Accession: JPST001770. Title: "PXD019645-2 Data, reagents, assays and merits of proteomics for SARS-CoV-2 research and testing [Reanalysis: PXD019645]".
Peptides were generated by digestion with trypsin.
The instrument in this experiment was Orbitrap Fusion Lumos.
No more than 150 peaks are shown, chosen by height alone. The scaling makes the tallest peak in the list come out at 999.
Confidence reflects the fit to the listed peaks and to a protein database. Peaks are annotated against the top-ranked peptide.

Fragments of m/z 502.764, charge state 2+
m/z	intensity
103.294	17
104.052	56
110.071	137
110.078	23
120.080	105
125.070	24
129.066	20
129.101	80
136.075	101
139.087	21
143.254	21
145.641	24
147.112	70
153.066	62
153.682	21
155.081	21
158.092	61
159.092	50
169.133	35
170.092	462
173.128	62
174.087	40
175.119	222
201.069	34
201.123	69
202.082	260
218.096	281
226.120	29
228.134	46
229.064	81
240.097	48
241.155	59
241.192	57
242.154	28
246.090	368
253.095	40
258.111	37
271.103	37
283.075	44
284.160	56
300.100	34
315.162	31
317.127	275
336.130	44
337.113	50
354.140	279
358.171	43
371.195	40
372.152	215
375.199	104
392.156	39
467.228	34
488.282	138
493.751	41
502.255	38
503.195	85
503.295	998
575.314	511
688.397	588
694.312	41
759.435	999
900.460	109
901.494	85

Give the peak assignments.
Imm-M = 104.052 | y1-NH3 = 158.092 | internal LS-CO = 173.128 | y1 = 175.119 | internal LS = 201.123 | a2 = 218.096 | b2-NH3 = 229.064 | b2 = 246.090 | b3-NH3 = 300.100 | b3 = 317.127 | y3-NH3 = 358.171 | y3 = 375.199 | y4 = 488.282 | y5 = 575.314 | y6 = 688.397 | y7 = 759.435

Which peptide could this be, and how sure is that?
NMALSIAER, probability 99%

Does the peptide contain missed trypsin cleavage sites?
No, none.